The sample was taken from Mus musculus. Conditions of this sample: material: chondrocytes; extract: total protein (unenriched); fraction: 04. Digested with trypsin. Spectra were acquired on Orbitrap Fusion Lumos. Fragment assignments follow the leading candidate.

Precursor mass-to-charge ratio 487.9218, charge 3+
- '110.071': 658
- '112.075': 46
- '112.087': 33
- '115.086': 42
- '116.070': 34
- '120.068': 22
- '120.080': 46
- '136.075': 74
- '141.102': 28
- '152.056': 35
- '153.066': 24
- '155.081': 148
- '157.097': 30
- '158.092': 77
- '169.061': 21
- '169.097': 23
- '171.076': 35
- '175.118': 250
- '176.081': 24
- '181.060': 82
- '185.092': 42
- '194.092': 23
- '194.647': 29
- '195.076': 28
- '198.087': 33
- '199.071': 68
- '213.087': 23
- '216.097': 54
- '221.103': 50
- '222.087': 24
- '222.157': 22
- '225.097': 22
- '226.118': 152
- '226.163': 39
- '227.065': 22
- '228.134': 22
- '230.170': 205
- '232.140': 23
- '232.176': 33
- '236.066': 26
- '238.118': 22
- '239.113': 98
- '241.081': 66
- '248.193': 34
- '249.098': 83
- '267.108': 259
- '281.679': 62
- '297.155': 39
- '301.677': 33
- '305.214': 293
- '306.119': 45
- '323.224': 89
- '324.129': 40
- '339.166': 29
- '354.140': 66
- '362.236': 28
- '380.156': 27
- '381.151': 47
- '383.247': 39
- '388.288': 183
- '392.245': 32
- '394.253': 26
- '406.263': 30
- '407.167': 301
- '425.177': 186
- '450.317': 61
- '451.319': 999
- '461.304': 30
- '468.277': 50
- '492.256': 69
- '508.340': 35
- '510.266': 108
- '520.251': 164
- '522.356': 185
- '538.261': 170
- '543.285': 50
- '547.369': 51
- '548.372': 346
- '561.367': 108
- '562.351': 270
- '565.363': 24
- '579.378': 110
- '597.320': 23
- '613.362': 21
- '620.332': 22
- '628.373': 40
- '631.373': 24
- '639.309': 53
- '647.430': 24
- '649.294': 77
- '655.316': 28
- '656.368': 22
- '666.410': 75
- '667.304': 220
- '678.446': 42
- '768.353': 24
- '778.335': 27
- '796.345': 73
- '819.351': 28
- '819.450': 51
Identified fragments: 451.32 y1+ +K[+304.2071] | 226.16 y1++ | 579.38 y2+ +Q | 666.41 y3+ +S | 267.11 b2+ +HE | 324.13 b3+ +G | 425.18 b4+ +T | 538.26 b5+ +I | 667.30 b6+ +E | 796.35 b7+ +E | 561.37 y2-H2O+ | 562.35 y2-NH3+ | 281.68 y2-NH3++ | 249.10 b2-H2O+ | 306.12 b3-H2O+ | 407.17 b4-H2O+ | 520.25 b5-H2O+ | 649.29 b6-H2O+ | 778.34 b7-H2O+ | 239.11 a2+ | 510.27 a5+ | 639.31 a6+ | 768.35 a7+ | 198.09 int. SQ-H2O | 216.10 int. SQ | 110.07 imm. H | 305.21 whole tag
Peptide candidates:
#1 HEGTIEESQK[+304.2071] (prob. 99%)
PTMs: a TMTpro tag on K10 | Molecular formula: C55[13C]7H101N15[15N]2O23 | Precursor error: +0.3 ppm | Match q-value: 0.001 | From protein: Zinc finger protein 280C (Znf280c, Q6P3Y5) | Organism: Mus musculus | Residues the ladder does not order: H1-E2